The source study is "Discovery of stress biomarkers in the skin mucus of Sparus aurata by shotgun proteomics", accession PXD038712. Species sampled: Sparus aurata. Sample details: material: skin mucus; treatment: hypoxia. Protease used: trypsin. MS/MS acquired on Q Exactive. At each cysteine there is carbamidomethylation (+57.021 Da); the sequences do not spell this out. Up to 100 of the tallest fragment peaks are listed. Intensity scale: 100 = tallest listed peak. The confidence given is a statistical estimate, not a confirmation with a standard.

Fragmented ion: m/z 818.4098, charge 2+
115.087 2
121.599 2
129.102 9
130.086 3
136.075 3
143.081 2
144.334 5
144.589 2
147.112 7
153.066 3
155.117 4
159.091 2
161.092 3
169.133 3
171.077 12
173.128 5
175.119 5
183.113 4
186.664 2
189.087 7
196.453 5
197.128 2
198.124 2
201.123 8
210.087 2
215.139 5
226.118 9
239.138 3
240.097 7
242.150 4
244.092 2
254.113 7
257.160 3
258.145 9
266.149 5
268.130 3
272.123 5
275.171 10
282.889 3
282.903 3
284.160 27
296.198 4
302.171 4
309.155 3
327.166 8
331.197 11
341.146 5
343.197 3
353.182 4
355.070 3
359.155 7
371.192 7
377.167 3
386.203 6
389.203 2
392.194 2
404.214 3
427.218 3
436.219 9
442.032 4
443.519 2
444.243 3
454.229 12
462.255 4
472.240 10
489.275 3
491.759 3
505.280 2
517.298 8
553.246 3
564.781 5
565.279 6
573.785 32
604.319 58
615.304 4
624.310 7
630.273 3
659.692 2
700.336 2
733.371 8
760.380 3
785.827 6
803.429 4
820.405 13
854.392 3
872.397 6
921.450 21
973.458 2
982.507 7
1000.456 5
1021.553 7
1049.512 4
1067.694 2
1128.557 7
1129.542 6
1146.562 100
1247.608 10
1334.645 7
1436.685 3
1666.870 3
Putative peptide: LSTSTPQTSSELEQK
Match confidence: near certain
PTMs: none | Chemical formula: C67H114N18O29 | Matched intensity: 57% | Cleavages seen: 12 of 14 | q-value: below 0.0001 | From protein: Formin like 1 (FMNL1, A0A671Y8J1) | Protein positions: 419-433 | Taxon: Sparus aurata | Neutral mass: 1634.805 Da | Residues the ladder does not order: L1-S2, S10-E11
Labelled peaks: y1-H2O = 129.10 | y1-NH3 = 130.09 | y1 = 147.11 | int ST-CO = 161.09 | int ST-H2O = 171.08 | a2 = 173.13 | b2-H2O = 183.11 | int ST = 189.09 | int PQ-CO = 198.12 | b2 = 201.12 | int PQ = 226.12 | y2-H2O = 257.16 | y2-NH3 = 258.15 | y2 = 275.17 | b3-H2O = 284.16 | b3 = 302.17 | int TPQ-H2O = 309.16 | int TPQ = 327.17 | b4-H2O = 371.19 | int STST = 377.17 | y3-H2O = 386.20 | b4 = 389.20 | y3 = 404.21 | b5-H2O = 472.24 | y4 = 517.30 | y10-H2O++ = 564.78 | y10++ = 573.79 | y11-H2O++ = 615.30 | y11++ = 624.31 | int PQTSSE = 630.27 | y6 = 733.37 | y7 = 820.41 | y8 = 921.45 | y9 = 1049.51 | y10-H2O = 1128.56 | y10-NH3 = 1129.54 | y10 = 1146.56 | y11 = 1247.61 | y12 = 1334.65